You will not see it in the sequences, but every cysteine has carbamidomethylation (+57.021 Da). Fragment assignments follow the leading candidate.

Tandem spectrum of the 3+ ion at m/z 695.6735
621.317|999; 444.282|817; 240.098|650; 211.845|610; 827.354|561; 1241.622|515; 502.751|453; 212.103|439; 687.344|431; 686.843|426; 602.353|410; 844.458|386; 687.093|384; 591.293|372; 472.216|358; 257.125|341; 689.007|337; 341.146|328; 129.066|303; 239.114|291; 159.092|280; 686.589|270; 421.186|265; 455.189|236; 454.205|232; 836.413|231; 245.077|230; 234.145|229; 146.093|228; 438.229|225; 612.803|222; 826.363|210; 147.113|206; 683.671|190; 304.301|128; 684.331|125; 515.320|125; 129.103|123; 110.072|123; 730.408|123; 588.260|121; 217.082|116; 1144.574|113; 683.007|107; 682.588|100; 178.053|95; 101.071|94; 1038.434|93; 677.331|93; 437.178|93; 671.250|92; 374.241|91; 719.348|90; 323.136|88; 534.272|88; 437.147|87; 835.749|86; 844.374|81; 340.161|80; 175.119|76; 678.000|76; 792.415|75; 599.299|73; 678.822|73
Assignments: 147.113 y1, 234.145 y2, 444.282 y4, 515.320 y5, 602.353 y6, 730.408 y7, 844.458 y8, 1144.574 y10, 1241.622 y11, 621.317 y11++, 129.103 y1-H2O, 612.803 y11-NH3++, 101.071 imm Q, 159.092 imm W
Proposed peptides:
1. [Acetyl]-SVDKDEKPNWNQSAPLSK - fairly high, 90%
Mods: acetylation on the N-terminus; Calculated mass: 2084.0174 Da; Precursor error: -9.0 ppm; Cleavages seen: 9 of 17; Observed mass: 2083.999 Da

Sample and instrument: The sample was sourced from Homo sapiens. The sample: strain: U2OS; material: cells; method: Q Exactive HF; fraction: F2. Dissociation method: HCD.